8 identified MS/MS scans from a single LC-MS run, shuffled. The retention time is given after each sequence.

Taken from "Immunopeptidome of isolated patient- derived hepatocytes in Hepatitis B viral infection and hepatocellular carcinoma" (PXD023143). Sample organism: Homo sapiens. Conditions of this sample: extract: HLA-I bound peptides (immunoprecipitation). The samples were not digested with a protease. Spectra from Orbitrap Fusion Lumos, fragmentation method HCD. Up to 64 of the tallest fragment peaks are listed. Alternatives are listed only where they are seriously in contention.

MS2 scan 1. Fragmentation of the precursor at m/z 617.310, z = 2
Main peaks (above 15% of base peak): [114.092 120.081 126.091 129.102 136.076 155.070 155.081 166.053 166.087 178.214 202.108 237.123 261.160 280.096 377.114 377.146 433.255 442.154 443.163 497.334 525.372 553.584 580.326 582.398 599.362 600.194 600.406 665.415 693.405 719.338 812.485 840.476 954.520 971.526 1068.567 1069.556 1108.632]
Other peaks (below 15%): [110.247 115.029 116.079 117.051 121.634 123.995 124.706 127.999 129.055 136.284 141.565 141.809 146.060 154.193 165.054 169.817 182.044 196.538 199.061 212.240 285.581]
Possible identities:
1. RYLFLFNNM(ox) (0.99)
Peak identities: imm. F (120.081); imm. Y (136.076); y1+ (166.053); y2+ (280.096); y3-NH3+ (377.114); b3+ (433.255); b4+ (580.326); a5+ (665.415); b5+ (693.405); a6+ (812.485); b6+ (840.476); b7+ (954.520); b8+ (1068.567)
Retention time: 79.3 min

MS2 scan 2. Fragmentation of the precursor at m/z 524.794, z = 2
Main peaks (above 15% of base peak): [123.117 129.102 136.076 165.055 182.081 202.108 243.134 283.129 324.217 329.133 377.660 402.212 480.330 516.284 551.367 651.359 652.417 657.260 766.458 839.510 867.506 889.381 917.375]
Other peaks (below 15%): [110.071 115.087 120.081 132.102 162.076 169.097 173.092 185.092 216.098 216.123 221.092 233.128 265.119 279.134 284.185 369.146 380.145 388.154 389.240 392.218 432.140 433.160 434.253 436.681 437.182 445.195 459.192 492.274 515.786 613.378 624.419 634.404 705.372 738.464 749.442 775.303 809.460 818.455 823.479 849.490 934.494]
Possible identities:
1. RPIIATNTY (0.99)
Peak identities: imm. Y (136.076); y1+ (182.081); y2-H2O+ (265.119); y2+ (283.129); y3-NH3+ (380.145); b8++ (434.253); b4+ (480.330); precursor-H2O++ (515.786); precursor-NH3++ (516.284); b5+ (551.367); a6+ (624.419); b6-H2O+ (634.404); b6+ (652.417); a7+ (738.464); b7+ (766.458); a8+ (839.510); b8-H2O+ (849.490); b8+ (867.506)
Retention time: 47.0 min

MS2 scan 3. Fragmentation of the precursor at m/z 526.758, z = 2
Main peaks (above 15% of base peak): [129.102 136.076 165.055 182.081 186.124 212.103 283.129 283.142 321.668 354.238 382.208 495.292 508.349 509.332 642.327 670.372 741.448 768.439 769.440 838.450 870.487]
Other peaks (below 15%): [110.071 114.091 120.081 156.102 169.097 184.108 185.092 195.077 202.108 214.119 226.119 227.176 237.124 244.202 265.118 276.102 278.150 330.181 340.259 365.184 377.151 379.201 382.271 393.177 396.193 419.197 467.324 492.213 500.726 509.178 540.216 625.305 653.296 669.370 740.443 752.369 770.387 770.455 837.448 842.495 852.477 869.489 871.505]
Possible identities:
1. NPAVIM(ox)QTY (0.99)
Peak identities: imm. Y (136.076); y1+ (182.081); a2+ (184.108); b2-NH3+ (195.077); b2+ (212.103); y2-H2O+ (265.118); y2+ (283.129); b3+ (283.142); b4-NH3+ (365.184); internal-M(ox)QT (377.151); b4+ (382.208); y3-H2O+ (393.177); b5+ (495.292); y4-H2O+ (540.216); b6-NH3+ (625.305); b6+ (642.327); y5-H2O+ (653.296); b7-H2O+ (752.369); b7+ (770.387)
Retention time: 50.5 min

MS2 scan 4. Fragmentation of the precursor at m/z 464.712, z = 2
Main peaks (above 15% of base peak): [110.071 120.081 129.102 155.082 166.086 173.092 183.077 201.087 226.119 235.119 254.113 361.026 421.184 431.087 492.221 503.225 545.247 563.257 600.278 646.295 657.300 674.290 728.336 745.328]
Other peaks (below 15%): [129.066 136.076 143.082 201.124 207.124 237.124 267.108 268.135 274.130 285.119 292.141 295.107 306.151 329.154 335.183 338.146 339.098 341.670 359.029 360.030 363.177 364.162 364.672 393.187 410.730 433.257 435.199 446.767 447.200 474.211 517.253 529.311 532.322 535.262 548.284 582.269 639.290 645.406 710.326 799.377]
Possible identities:
1. EAAGPHEAF (0.99)
Peak identities: imm. H (110.071); imm. F (120.081); internal-AG (129.066); internal-AA (143.082); internal-GP (155.082); y1+ (166.086); a2+ (173.092); b2-H2O+ (183.077); b2+ (201.087); internal-PH-CO (207.124); internal-AGP (226.119); internal-PH (235.119); y2+ (237.124); b3-H2O+ (254.113); internal-HE (267.108); internal-GPH (292.141); y6++ (329.154); internal-HEA (338.146); internal-AGPH (363.177); internal-PHE (364.162); y7++ (364.672); internal-GPHE (421.184); internal-PHEA (435.199); y4+ (503.225); a6+ (535.262); b6-H2O+ (545.247); b6+ (563.257); y5-H2O+ (582.269); y5+ (600.278); y6-H2O+ (639.290); y6+ (657.300); b7-H2O+ (674.290); y7-H2O+ (710.326); y7+ (728.336); b8-H2O+ (745.328); y8+ (799.377)
Retention time: 38.1 min

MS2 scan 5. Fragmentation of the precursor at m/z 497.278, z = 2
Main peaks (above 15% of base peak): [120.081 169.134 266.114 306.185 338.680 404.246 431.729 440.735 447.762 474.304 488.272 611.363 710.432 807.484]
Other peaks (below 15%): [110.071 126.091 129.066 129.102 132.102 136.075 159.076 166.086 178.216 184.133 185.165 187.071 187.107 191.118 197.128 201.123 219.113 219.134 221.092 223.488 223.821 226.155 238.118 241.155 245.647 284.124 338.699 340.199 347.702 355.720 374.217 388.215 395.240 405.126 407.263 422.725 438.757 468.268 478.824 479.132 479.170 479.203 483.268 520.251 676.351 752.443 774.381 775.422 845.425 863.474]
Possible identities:
1. (ac)-GSPVHRVSL (0.99)
Peak identities: imm. H (110.071); y1+ (132.102); a2+ (159.076); internal-PV-CO (169.134); b2+ (187.071); internal-VS (187.107); internal-PV (197.128); y2-H2O+ (201.123); y2+ (219.134); b3-H2O+ (266.114); b3+ (284.124); y5++ (306.185); b6++ (338.680); y6++ (355.720); b7++ (388.215); y7-H2O++ (395.240); y7++ (404.246); b8-H2O++ (422.725); b8++ (431.729); y8-H2O++ (438.757); y8++ (447.762); y4+ (474.304); precursor-H2O++ (488.272); b5+ (520.251); y5+ (611.363); b6+ (676.351); y6+ (710.432); b7+ (775.422); y7+ (807.484); b8-NH3+ (845.425)
Retention time: 48.5 min

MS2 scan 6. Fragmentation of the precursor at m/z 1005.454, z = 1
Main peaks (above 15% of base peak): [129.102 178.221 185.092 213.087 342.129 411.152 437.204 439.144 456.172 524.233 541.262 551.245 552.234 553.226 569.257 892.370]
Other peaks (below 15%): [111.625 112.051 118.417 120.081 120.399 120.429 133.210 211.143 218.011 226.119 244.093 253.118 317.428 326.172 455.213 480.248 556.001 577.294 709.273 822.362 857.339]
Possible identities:
1. IPDENPSSF (0.99)
Peak identities: imm. F (120.081); b2+ (211.143); y2+ (253.118); b3+ (326.172); internal-PDE (342.129); y4+ (437.204); b4+ (455.213); internal-PDEN (456.172); a5+ (541.262); y5+ (551.245); b5-NH3+ (552.234); internal-PDENP (553.226); b5+ (569.257); b8-H2O+ (822.362); y8+ (892.370)
Retention time: 54.1 min

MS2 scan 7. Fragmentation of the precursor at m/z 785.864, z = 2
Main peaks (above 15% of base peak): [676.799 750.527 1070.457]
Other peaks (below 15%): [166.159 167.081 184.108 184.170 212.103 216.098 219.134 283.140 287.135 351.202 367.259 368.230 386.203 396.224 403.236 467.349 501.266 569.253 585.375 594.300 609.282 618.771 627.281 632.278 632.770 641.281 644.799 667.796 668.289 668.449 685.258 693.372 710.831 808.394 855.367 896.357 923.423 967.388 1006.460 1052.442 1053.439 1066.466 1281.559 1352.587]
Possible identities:
1. TNAVAHVDDM(ox)PNALS (0.99)
Peak identities: b2+ (216.098); y2+ (219.134); internal-PNA (283.140); b3+ (287.135); b4+ (386.203); internal-PNAL (396.224); y5+ (501.266); b6+ (594.300); b12-H2O++ (632.278); b12-NH3++ (632.770); b12++ (641.281); b13-H2O++ (667.796); b13-NH3++ (668.289); b13++ (676.799); b7+ (693.372); b8+ (808.394); b9+ (923.423); b10-CH4SO+ (1006.460); b10-H2O+ (1052.442); b10-NH3+ (1053.439); b10+ (1070.457); b12+ (1281.559); b13+ (1352.587)
Retention time: 43.5 min

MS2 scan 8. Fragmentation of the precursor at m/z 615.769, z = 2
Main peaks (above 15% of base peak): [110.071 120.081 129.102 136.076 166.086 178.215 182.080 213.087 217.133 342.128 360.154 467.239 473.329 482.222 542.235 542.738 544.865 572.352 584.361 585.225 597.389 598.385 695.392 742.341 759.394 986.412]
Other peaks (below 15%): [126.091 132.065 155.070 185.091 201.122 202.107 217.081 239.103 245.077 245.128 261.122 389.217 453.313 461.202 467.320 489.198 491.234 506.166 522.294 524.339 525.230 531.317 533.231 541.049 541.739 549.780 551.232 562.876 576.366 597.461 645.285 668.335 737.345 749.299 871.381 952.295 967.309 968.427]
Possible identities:
1. FPDEPYKDGY (0.99)
Peak identities: imm. F (120.081); imm. Y (136.076); y1+ (182.080); a2+ (217.133); y2+ (239.103); b2+ (245.128); internal-PDE (342.128); b3+ (360.154); internal-PYK (389.217); a4+ (461.202); y4+ (482.222); b4+ (489.198); b9++ (525.230); y9-H2O++ (533.231); y9++ (542.235); y9++ iso1 (542.738); y5+ (645.285); y6+ (742.341); y7+ (871.381); y8+ (986.412)
Retention time: 52.3 min